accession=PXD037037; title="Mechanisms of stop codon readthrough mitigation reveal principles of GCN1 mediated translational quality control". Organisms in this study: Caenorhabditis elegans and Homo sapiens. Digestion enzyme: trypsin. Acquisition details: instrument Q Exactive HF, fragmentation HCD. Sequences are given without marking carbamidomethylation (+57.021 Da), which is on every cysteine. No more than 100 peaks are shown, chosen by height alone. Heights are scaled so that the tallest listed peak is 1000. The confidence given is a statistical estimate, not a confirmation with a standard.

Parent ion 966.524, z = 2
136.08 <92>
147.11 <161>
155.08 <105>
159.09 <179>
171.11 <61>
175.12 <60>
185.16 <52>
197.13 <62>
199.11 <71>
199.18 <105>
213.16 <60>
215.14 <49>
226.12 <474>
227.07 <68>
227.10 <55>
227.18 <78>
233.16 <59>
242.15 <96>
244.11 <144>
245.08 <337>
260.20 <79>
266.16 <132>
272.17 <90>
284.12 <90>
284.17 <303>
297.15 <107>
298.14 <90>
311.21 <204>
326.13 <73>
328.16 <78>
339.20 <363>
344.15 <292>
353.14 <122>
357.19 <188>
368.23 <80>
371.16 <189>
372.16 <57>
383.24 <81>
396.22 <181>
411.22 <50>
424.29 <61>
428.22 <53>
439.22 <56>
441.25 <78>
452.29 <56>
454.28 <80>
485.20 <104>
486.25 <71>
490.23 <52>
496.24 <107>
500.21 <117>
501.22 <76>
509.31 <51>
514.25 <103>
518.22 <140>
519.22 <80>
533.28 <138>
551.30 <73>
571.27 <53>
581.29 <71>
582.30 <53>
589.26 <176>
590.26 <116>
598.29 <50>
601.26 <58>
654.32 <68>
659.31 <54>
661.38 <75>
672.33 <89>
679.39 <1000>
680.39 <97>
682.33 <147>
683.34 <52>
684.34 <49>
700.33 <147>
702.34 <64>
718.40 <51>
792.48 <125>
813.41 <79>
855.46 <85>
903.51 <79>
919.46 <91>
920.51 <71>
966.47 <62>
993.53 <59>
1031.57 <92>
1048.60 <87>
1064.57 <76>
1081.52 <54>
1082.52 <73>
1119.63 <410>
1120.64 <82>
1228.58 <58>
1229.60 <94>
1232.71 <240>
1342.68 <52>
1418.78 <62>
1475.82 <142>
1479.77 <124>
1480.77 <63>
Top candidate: EDVLGWIAQQIPQAVHK (high, 99%)
Mods: none
Matched intensity: 51%
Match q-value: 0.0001
Protein match: Calponin homology domain-containing protein (chdp-1, P91027)
Residues: 106-122
Neutral mass: 1931.033 Da
Fragment assignments: 147.11 [y1], 284.17 [y2], 383.24 [y3], 454.28 [y4], 679.39 [y6], 792.48 [y7], 1048.60 [y9], 1119.63 [y10], 1232.71 [y11], 1418.78 [y12], 1475.82 [y13], 245.08 [b2], 344.15 [b3], 514.25 [b5], 700.33 [b6], 813.41 [b7], 266.16 [y2-H2O], 903.51 [y8-NH3], 1031.57 [y9-NH3], 227.07 [b2-H2O], 326.13 [b3-H2O], 439.22 [b4-H2O], 496.24 [b5-H2O], 486.25 [a5], 672.33 [a6], 297.15 [internal PQA], 339.20 [internal QIP], 357.19 [internal LGW], 396.22 [internal PQAV], 441.25 [internal IAQQ], 533.28 [internal PQAVH], 159.09 [immonium W], 680.39 [y6+i], 1120.64 [y10+i]